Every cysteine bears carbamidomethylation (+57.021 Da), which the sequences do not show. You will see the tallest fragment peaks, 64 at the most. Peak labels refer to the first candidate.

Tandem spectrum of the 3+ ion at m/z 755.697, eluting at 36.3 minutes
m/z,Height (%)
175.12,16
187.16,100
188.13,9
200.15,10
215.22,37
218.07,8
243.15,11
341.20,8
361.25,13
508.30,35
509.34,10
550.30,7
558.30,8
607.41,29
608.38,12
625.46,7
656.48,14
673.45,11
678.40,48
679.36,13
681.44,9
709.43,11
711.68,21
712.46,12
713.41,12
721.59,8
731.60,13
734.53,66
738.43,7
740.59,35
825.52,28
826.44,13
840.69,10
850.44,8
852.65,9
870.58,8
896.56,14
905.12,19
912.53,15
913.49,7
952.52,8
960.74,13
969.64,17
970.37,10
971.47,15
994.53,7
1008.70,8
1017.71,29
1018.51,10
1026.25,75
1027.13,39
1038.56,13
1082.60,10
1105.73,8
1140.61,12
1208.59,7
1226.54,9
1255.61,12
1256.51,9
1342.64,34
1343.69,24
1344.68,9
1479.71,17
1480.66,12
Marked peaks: 175.12 y1 +R | 361.25 y3 +AD | 508.30 y4 +F | 607.41 y5 +V | 678.40 y6 +A | 825.52 y7 +F | 912.53 y8 +S | 1140.61 y10 +NN | 1255.61 y11 +D | 1342.64 y12 +S | 1479.71 y13 +H | 740.59 y13^2 | 840.69 y15^2 +SL | 905.12 y16^2 +E | 969.64 y17^2 +E | 1026.25 y18^2 +L | 1082.60 y19^2 +I | 215.22 b2 +TI | 673.45 b6 | 731.60 y13-18^2 | 870.58 b16-18^2 | 187.16 a2 | 558.30 a5 | 509.34 y4 13C | 608.38 y5 13C | 679.36 y6 13C | 826.44 y7 13C | 913.49 y8 13C | 1256.51 y11 13C | 1343.69 y12 13C | 1480.66 y13 13C
Shortlist:
- TILEESLHSDNNSFAVFADR - 99%
Molecular formula: C98H149N27O35
Explained intensity: 62%
Backbone bonds with an ion: 17 of 19
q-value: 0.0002
Measured neutral mass: 2264.069 Da
Residues the ladder does not order: A18-D19

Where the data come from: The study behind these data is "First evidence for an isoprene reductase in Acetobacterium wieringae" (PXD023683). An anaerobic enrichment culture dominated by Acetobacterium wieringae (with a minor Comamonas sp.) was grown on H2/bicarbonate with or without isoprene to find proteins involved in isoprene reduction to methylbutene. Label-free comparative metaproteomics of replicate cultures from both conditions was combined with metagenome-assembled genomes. Proteolysis: trypsin. Data were collected with HCD fragmentation on Orbitrap Fusion Lumos. Fragment tolerance: 0.5 m/z.